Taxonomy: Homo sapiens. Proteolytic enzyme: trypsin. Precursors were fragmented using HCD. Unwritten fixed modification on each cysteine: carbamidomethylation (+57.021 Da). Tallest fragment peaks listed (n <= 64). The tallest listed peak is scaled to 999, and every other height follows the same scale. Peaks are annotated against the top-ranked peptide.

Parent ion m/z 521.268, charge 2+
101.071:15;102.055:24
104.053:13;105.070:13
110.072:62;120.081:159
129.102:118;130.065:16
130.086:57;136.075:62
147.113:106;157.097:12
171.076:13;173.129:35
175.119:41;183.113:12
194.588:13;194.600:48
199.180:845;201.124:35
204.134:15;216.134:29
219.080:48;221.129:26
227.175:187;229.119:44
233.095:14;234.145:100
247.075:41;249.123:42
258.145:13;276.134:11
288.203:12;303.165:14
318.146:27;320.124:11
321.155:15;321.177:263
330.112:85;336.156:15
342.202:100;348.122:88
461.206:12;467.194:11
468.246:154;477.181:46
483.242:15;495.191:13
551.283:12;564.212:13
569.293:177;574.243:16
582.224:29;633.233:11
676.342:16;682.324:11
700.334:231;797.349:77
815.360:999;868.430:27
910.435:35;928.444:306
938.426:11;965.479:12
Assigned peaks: 104.053 imm. M | 120.081 imm. F | 129.102 y(1)-H2O+ | 130.086 y(1)-NH3+ | 147.113 y(1)+ | 199.180 a(2)+ | 201.124 LD-CO internal | 216.134 y(2)-H2O+ | 219.080 DM-CO internal | 221.129 TF-CO internal | 227.175 b(2)+ | 229.119 LD internal | 233.095 MT internal | 234.145 y(2)+ | 247.075 DM internal | 249.123 TF internal | 303.165 y(3)-H2O+ | 318.146 TFS-H2O internal | 321.177 y(3)+ | 330.112 DMT-H2O internal | 336.156 TFS internal | 342.202 b(3)+ | 348.122 DMT internal | 461.206 LDMT internal | 467.194 MTFS internal | 468.246 y(4)+ | 495.191 DMTF internal | 551.283 y(5)-H2O+ | 569.293 y(5)+ | 682.324 y(6)-H2O+ | 700.334 y(6)+ | 797.349 y(7)-H2O+ | 815.360 y(7)+ | 910.435 y(8)-H2O+ | 928.444 y(8)+
Peptide call: LLDMTFSSK (near certain, 99%)
PTMs: none
From protein: A disintegrin and metalloproteinase with thrombospondin motifs 13 (ADAMTS13, Q76LX8)
Position in protein: 1257-1265
Organism: Homo sapiens
Neutral mass: 1040.521 Da